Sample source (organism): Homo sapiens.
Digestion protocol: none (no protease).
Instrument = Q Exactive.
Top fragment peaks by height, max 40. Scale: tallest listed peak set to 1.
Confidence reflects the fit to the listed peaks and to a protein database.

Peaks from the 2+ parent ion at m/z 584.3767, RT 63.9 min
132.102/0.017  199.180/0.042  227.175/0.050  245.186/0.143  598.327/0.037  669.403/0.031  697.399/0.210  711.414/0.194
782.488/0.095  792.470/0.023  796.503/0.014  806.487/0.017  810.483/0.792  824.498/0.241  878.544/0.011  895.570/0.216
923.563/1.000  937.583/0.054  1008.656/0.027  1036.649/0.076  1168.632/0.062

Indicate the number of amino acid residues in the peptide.
Peptide length = 11 residues.

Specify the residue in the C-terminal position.
L/I = leucine or isoleucine.

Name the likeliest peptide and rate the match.
VPRSASVLLLL
Posterior probability: 0.99
Also possible: none found

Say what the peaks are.
- 132.102: y1
- 227.175: y2-H2O
- 245.186: y2
- 598.327: b6
- 669.403: a7
- 697.399: b7
- 782.488: a8
- 792.470: b8-H2O
- 810.483: b8
- 895.570: a9
- 923.563: b9
- 1008.656: a10
- 1036.649: b10

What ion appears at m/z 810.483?
At m/z 810.483: b8, corresponding to the first 8 residues (VPRSASVL), charge 1+.

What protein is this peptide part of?
Transmembrane emp24 domain-containing protein 3 (TMED3, Q9Y3Q3), residues 5 to 15.

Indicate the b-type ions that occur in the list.
b6, b7, b8, b9 and b10.